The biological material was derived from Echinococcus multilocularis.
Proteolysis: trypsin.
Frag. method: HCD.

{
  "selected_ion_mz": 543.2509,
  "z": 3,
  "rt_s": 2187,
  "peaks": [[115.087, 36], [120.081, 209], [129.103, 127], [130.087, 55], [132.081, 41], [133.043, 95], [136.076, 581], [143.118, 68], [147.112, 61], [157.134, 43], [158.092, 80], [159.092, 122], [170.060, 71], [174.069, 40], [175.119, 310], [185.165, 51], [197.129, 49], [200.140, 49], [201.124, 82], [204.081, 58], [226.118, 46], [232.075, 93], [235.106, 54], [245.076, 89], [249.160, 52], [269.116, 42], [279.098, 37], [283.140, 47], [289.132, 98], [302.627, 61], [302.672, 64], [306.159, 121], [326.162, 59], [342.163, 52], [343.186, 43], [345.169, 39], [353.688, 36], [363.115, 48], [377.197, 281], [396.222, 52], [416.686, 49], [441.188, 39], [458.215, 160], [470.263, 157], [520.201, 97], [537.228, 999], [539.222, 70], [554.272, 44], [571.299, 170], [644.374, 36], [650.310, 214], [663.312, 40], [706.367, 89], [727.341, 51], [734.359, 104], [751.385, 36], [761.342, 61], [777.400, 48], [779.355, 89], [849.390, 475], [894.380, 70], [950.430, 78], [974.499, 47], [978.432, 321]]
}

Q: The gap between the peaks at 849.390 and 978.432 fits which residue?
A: Taking the difference yields 129.042, in agreement with glutamate (E), residue mass 129.043.

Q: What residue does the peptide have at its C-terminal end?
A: The residue is arginine (R).

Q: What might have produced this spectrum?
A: WRDLYDEIC[Carbamidomethyl]AMR (secure)

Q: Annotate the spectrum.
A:
133.04: imm. C(cam)
136.08: imm. Y
158.09: y1-NH3
159.09: imm. W
175.12: y1
204.08: int C[Carbamidomethyl]A-CO
232.08: int C[Carbamidomethyl]A
245.08: int DE
269.12: y4 2+
279.10: int YD
289.13: y2-NH3
306.16: y2
326.16: b2-NH3
343.19: b2
363.12: int C[Carbamidomethyl]AM
377.20: y3
416.69: b6-NH3 2+
441.19: b3-NH3
458.22: b3
520.20: y4-NH3
537.23: y4
554.27: b4-NH3
571.30: b4
650.31: y5
706.37: a5
734.36: b5
761.34: y6-H2O
779.36: y6
849.39: b6
894.38: y7
978.43: b7

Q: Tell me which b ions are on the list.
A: b2, b3, b4, b5, b6 and b7.

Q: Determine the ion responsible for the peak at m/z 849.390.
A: The peak at m/z 849.390 is the ion b6, which here means the first 6 residues (WRDLYD), charge 1+.

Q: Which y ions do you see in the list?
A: y1, y2, y3, y4, y5, y6 and y7.

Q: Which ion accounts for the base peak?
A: m/z 537.228 is labelled y4, which refers to the last 4 residues (CAMR), charge 1+.